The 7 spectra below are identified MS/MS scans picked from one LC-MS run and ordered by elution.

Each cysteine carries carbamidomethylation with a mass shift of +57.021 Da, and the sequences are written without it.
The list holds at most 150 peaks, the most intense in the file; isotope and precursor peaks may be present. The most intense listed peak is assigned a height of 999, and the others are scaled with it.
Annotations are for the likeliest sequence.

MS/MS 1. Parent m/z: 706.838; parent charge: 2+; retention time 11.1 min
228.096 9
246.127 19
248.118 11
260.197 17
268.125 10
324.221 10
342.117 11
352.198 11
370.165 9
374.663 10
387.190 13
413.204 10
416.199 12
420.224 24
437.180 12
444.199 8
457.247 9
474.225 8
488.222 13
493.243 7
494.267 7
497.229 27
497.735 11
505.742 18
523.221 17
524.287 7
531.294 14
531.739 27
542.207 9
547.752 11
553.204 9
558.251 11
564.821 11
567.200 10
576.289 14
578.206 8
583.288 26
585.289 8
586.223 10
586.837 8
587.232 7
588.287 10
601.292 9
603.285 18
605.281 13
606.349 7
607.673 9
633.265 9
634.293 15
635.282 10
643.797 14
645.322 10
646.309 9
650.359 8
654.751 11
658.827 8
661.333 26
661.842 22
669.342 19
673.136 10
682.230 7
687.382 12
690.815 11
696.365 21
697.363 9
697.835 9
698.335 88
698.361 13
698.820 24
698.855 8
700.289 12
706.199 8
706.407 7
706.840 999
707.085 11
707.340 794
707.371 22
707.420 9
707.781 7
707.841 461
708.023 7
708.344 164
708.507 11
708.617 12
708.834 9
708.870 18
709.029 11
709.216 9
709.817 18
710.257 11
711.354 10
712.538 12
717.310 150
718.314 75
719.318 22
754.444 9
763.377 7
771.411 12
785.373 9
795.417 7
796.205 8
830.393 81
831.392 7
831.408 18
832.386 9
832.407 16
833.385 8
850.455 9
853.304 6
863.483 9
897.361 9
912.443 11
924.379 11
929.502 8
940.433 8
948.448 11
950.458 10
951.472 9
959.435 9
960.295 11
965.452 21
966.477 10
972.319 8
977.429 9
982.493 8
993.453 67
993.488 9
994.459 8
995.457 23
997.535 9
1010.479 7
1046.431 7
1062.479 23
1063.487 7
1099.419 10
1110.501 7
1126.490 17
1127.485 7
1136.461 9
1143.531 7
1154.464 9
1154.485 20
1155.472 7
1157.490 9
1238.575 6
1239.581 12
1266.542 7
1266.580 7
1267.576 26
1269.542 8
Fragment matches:
p++	706.840
p++ isotope	707.340
b6+	717.310
b7+	830.393
b6+ isotope	718.314
b8+	993.453
b8++	497.229
y4+	583.288
y3+	420.224
b6+ 2nd isotope	719.318
y5+	696.365
y2+	260.197
b3+	387.190
b8-H2O++	488.222
internal IYC	437.180
b6-NH3+	700.289
b8++ isotope	497.735
p-H2O++	697.835
b3-NH3+	370.165
b9-NH3+	1136.461
y5+ isotope	697.363
b8+ isotope	994.459
b4+	474.225
b10+	1266.580
b7+ isotope	831.392
y10-H2O+	1238.575
Suggested sequence: RTESQDIYCIK
Match probability: 0.90
Other contenders: none in contention

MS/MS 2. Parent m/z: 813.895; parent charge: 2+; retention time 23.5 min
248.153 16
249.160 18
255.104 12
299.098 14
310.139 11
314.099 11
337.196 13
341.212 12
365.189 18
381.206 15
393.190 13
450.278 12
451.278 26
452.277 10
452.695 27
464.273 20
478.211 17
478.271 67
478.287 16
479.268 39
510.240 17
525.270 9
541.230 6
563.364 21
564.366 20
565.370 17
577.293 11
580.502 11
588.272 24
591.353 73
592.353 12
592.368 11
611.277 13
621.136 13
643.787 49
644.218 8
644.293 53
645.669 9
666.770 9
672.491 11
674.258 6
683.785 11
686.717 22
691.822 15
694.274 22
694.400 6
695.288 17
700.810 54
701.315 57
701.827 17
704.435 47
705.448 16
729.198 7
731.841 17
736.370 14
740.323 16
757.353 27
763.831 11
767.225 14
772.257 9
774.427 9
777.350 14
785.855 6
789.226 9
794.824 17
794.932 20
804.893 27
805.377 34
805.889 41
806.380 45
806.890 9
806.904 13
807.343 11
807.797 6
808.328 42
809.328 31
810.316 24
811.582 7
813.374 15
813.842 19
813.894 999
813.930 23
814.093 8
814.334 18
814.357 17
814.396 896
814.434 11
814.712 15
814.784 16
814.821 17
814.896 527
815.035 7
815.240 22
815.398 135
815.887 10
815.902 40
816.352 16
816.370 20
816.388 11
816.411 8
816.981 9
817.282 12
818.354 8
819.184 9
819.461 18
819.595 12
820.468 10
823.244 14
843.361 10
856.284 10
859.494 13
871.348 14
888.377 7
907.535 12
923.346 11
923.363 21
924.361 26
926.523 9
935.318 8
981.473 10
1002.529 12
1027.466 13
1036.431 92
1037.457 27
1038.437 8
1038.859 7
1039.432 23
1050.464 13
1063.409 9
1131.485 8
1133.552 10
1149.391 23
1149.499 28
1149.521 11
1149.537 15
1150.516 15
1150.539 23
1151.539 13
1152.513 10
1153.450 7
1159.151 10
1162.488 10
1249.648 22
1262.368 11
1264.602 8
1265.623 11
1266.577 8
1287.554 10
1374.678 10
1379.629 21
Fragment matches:
p++	813.894
y9+	1036.431
b5+	591.353
b4+	478.271
y12++ isotope	701.315
y12++	700.810
y11++ isotope	644.293
y11++	643.787
b6+	704.435
y7+	808.328
p-NH3++	805.377
y7+ isotope	809.328
y13++	757.353
p-H2O++	804.893
y6+	694.274
b12+	1379.629
a5+	563.364
y8+	923.363
b7+	819.461
internal LNH	365.189
b13-H2O++	731.841
y4+	478.211
y2+	248.153
y10+ isotope	1150.516
a4+	450.278
b3+	341.212
b5+ isotope	592.353
b9-H2O+	1002.529
y10+	1149.521
b7+ isotope	820.468
y10-H2O+	1131.485
b11+	1264.602
Suggested sequence: LLNHILDNSEDDTK
Match probability: 0.99
Other contenders: none in contention

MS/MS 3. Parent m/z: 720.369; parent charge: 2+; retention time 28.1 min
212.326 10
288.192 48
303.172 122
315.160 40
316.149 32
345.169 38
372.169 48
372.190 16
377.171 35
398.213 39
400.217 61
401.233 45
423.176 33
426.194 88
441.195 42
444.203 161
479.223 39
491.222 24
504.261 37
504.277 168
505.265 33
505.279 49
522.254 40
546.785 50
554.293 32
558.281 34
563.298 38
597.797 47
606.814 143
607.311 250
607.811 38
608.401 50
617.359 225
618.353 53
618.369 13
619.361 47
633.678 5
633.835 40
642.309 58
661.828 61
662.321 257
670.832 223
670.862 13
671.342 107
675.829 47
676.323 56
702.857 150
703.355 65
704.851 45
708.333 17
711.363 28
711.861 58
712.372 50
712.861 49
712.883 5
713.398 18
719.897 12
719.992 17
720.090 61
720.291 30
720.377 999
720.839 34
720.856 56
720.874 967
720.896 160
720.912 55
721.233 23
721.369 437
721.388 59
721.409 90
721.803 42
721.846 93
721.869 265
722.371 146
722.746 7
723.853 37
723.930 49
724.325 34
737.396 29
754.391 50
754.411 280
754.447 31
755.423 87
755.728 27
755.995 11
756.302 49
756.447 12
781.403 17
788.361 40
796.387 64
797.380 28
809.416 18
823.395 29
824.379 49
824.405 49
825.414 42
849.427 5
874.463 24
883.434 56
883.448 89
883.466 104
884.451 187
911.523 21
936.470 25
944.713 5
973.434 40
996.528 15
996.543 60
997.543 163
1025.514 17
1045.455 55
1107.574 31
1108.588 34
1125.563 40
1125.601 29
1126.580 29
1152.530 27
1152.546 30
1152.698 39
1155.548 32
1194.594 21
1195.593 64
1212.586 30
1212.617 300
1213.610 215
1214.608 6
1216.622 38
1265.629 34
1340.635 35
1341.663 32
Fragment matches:
p++	720.377
p++ isotope	720.874
y10+	1212.617
y6+	754.411
y11-NH3++	662.321
y5+	617.359
y11++	670.832
y10+ isotope	1213.610
y4+	504.277
b4+	444.203
y10++	606.814
y7+	883.466
b4-H2O+	426.194
y10-NH3+	1195.593
y3-NH3+	400.217
y11-H2O++	661.828
y8+	996.543
p-NH3++	711.861
y4+ isotope	505.279
y10-H2O++	597.797
b3+	315.160
y9++	563.298
b11+	1265.629
y9-H2O++	554.293
y9-H2O+	1107.574
b10+	1152.546
y6-NH3+	737.396
b7+	823.395
y9+	1125.601
p-H2O++	711.363
b8+	936.470
y10-H2O+	1194.594
y5+ isotope	618.369
y10+ 2nd isotope	1214.608
Suggested sequence: VQSELEHLSELR
Match probability: 0.99
Other contenders: none in contention

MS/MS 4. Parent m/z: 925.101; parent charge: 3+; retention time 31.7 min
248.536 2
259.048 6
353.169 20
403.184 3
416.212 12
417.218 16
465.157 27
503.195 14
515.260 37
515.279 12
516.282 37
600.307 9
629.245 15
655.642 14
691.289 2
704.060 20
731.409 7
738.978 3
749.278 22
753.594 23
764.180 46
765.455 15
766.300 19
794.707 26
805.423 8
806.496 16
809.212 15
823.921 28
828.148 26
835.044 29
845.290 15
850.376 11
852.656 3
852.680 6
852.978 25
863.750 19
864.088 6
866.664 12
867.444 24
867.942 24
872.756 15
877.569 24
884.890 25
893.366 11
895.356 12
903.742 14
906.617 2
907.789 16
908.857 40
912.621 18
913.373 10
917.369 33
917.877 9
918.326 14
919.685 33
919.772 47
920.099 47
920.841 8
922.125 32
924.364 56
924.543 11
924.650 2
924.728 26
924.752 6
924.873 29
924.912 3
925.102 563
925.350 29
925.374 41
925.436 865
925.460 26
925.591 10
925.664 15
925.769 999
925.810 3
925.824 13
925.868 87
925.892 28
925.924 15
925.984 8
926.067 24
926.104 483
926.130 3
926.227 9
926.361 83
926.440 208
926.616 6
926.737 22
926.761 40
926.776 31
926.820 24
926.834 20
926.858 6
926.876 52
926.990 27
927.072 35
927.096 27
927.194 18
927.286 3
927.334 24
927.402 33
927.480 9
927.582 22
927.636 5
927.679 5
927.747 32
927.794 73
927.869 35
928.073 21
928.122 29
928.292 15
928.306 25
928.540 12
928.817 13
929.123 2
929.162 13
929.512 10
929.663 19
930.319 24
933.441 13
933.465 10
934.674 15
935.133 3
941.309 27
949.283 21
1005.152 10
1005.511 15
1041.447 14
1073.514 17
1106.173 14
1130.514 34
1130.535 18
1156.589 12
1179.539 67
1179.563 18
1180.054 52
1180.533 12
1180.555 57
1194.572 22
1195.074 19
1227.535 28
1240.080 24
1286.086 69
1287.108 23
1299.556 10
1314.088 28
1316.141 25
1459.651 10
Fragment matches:
p+++ isotope	925.436
p+++	925.102
b24++	1314.088
b11+	1227.535
y21++	1194.572
b7-NH3+	749.278
y21++ isotope	1195.074
b7+	766.300
b21++	1179.563
y20++	1130.535
b6+	629.245
b9+	1041.447
y4+	416.212
y5+	515.279
b8-H2O+	895.356
y10-NH3+	1156.589
b8+	913.373
Suggested sequence: GEQAQDHFQSVASQSYRPLEVPDGK
Match probability: 0.90
Other contenders: none in contention

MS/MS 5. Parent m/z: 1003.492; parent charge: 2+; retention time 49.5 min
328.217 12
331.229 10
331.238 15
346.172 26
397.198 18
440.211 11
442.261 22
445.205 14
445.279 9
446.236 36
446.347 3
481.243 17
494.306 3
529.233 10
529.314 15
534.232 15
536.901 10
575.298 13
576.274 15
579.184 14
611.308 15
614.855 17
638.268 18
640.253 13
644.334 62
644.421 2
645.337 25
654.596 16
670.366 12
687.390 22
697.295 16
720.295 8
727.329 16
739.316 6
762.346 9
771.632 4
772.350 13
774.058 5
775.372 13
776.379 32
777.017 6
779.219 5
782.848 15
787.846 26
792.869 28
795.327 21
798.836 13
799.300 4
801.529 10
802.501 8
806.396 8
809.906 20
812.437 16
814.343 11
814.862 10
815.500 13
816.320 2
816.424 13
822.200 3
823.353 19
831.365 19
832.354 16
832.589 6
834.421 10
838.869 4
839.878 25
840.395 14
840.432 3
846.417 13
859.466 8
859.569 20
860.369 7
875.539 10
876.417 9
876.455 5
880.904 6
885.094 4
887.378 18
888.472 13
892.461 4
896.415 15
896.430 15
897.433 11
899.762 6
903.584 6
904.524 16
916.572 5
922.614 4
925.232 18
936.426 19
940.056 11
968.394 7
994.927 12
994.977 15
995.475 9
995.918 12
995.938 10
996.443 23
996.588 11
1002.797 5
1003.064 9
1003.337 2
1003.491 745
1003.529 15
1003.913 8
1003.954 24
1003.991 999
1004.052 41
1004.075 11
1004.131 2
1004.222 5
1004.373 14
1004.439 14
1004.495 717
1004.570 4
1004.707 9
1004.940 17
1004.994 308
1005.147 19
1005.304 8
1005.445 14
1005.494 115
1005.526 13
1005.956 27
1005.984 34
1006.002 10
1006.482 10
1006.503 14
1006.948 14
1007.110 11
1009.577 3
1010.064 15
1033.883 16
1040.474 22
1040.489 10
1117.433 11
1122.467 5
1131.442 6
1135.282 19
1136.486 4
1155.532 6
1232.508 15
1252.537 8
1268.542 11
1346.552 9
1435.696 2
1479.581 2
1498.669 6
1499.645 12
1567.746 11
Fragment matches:
p++	1003.491
y14++	839.878
y6+	687.390
b4+	442.261
y14-NH3++	831.365
y3+	331.238
p-NH3++	994.977
y15++	896.430
b13-H2O++	772.350
y7+	815.500
y6-NH3+	670.366
b3+	328.217
y4+	445.279
p-NH3++ isotope	995.475
Suggested sequence: TILNMMEENDKLENIAK
Match probability: 0.90
Other contenders: none in contention

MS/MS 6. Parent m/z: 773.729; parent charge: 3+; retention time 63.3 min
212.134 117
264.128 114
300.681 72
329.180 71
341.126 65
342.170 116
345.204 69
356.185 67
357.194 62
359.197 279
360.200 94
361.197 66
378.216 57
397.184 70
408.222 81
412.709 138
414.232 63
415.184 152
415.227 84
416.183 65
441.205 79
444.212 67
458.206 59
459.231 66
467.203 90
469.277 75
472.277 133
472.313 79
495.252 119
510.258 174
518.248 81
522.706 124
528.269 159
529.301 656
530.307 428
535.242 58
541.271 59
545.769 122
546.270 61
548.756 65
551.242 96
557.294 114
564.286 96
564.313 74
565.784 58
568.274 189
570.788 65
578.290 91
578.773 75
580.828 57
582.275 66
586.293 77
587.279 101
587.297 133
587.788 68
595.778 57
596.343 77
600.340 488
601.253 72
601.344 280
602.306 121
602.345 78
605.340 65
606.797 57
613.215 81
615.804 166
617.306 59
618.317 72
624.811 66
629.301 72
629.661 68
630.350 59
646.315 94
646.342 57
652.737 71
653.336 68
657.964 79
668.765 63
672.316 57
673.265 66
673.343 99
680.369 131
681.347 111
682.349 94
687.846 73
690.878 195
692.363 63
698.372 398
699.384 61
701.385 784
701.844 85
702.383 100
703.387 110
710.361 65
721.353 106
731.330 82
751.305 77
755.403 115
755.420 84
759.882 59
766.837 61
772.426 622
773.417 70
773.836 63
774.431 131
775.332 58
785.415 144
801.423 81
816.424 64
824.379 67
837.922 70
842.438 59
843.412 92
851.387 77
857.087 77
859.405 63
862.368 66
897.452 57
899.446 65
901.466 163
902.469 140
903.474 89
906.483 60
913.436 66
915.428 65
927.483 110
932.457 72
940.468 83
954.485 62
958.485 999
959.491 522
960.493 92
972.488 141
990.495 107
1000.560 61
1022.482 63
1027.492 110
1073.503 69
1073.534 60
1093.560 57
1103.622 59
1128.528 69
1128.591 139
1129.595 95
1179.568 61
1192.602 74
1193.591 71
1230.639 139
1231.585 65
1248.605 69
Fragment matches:
y10+	958.485
y7+	701.385
y5+	529.301
y10+ isotope	959.491
y6+	600.340
y5+ isotope	530.307
b8+	698.372
y6+ isotope	601.344
y3+	359.197
b7-NH3+	568.274
b6-H2O+	510.258
y9+	901.466
b6+	528.269
b5+	415.184
b9+	785.415
y21-H2O++	972.488
y9+ isotope	902.469
y12+	1128.591
y4+	472.277
b8-H2O+	680.369
y3-NH3+	342.170
y8-NH3+	755.403
b8-NH3+	681.347
y7+ isotope	702.383
y12+ isotope	1129.595
y3+ isotope	360.200
b8-NH3+ isotope	682.349
y10+ 2nd isotope	960.493
y9+ 2nd isotope	903.474
y10-H2O+	940.468
y6+ 2nd isotope	602.345
internal TGLG	329.180
b5-H2O+	397.184
b12-NH3+	1073.503
b14+	1248.605
b5+ isotope	416.183
b14-NH3+	1231.585
b10+	842.438
y13-NH3++	606.797
Suggested sequence: TQAGGLGISGFTTGLGEATAGLPSR
Match probability: 0.90
Other contenders: none in contention

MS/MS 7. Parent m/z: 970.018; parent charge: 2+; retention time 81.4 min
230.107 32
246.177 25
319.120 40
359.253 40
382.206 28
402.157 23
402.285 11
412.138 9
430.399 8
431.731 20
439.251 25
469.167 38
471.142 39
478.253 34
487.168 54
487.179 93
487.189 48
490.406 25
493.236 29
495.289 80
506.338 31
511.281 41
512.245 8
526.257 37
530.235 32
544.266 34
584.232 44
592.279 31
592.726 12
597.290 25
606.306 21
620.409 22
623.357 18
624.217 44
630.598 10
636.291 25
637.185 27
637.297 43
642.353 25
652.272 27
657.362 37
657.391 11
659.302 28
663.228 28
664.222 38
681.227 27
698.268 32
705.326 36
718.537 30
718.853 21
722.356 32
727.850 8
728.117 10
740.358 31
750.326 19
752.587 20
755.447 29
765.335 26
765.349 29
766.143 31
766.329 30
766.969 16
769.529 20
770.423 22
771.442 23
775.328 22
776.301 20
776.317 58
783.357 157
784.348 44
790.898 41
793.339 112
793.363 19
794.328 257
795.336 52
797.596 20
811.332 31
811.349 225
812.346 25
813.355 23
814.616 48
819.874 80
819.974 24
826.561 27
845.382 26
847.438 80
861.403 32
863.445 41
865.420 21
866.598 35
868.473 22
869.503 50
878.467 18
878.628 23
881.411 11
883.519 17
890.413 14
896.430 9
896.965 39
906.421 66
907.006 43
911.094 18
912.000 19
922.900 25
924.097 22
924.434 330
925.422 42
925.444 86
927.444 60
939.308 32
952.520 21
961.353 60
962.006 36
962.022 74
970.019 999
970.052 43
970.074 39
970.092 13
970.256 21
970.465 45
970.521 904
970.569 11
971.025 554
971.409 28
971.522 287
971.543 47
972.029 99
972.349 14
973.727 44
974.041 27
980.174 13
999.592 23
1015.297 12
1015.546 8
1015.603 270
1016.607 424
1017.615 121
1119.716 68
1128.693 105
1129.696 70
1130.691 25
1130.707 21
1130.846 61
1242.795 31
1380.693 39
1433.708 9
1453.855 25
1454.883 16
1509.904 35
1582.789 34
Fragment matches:
p++	970.019
b9+	924.434
y9+	1015.603
b8-NH3+	794.328
b8+	811.349
a8+	783.357
b8-H2O+	793.339
y10+	1128.693
b5+	487.179
b9+ isotope	925.444
y10+ isotope	1129.696
b9-H2O+	906.421
b8-NH3+ isotope	795.336
b6+	584.232
b5-H2O+	469.167
y14+	1509.904
b7+	698.268
y4+	506.338
y14++	755.447
internal GPNI	382.206
y10+ 2nd isotope	1130.691
y2+	246.177
b8+ isotope	812.346
b8+ 2nd isotope	813.355
y16-NH3++	868.473
y10+ 2nd isotope	1130.707
b4-H2O+	412.138
b14+	1433.708
Suggested sequence: EGDQGPNIIPADIIFIVK
Match probability: 0.90
Other contenders: none in contention

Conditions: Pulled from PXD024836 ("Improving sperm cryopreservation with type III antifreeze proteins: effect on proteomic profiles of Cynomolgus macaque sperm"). Recorded for this sample: organism: Macaca fascicularis; material: sperm. Digested with trypsin. Spectrometer: timsTOF Pro.